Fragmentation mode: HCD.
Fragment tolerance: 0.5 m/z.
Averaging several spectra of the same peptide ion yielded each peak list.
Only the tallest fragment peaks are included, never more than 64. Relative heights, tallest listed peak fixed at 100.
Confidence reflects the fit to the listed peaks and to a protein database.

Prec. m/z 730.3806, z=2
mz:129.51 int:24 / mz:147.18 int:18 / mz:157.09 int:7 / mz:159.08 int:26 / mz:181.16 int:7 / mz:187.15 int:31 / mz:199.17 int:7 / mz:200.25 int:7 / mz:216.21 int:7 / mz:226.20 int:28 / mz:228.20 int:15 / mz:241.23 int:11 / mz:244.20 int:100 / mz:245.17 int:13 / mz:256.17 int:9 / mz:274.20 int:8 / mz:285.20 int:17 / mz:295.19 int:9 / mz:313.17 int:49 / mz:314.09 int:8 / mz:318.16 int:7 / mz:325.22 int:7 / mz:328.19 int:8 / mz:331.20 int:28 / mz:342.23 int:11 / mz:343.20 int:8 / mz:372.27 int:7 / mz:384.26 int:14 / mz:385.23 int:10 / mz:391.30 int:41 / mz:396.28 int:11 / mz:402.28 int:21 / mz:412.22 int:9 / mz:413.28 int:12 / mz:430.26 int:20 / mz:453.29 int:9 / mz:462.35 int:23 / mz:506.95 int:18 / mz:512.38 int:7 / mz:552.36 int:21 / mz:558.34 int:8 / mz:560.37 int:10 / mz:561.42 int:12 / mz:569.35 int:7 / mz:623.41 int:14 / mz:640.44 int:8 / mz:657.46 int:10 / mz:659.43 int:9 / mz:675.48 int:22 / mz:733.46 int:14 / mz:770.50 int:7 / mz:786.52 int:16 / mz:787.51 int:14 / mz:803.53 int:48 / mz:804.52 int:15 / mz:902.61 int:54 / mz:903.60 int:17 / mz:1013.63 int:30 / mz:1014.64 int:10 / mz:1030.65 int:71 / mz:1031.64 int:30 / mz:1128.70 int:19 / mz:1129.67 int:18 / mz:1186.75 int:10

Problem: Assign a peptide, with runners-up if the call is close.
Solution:
#1 DASGVQVQNVAFPK, probability 99%

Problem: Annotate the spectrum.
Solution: y1 (147.18); a2 (159.08); b2 (187.15); y2-H2O (226.20); y2 (244.20); b3-H2O (256.17); b3 (274.20); b4-H2O (313.17); b4 (331.20); y3 (391.30); a5 or y7 2+ (402.28); b5-H2O (412.22); b5 (430.26); y4 (462.35); b6 (558.34); y5 (561.42); b7-NH3 (640.44); b7 or y6-H2O (657.46); y6 (675.48); y7-NH3 (786.52); y7 (803.53); y7 M+1 (804.52); y8 (902.61); y8 M+1 (903.60); y9-NH3 (1013.63); y9-NH3 M+1 (1014.64); y9 (1030.65); y9 M+1 (1031.64); y10 (1129.67); y11 (1186.75)